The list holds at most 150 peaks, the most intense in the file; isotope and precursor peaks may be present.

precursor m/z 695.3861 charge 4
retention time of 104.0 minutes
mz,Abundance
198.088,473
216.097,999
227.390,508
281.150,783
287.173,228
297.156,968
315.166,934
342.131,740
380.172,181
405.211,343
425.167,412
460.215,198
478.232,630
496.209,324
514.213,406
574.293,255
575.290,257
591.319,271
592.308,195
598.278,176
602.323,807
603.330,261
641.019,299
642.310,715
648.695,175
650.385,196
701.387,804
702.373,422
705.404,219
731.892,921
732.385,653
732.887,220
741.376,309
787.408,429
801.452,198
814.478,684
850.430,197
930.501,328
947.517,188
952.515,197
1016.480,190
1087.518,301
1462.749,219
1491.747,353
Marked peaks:
y6 602.323
y7 701.387
y8 814.478
y14 1462.749
y14^2 731.892
b5 592.308
b6 705.404
b8 947.517
y15-NH3^2 787.408
b5-NH3 575.290
b7-NH3 801.452
b8-NH3 930.501
b11-NH3^2 650.385
y6 isotope 603.330
Best candidate: QVHINIIEIKQPDLDAHLVGEGIAR
Estimated confidence: probable
Calculated mass: 2777.5188 Da
Intensity explained: 31%
Bonds covered: 7 of 24
Protein match: Small ribosomal subunit protein uS3 (rpsC, Q04MN0)
Species: Streptococcus pneumoniae
Precursor neutral mass: 2777.515 Da
Residues whose order the peaks leave open: Q1-N5, I7-E8, I9-Q11, P12-H17, G20-R25

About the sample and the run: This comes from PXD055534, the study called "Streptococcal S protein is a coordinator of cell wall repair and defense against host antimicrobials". Sample organism: Streptococcus pneumoniae D39. Sample conditions: strain: D39; material: cell lysate; medium: C+Y medium; time: exponential phase (OD600 0.2); extract: GFP-Trap pull-down. The proteins underwent trypsin digestion. Instrument for these spectra: Orbitrap Exploris 480.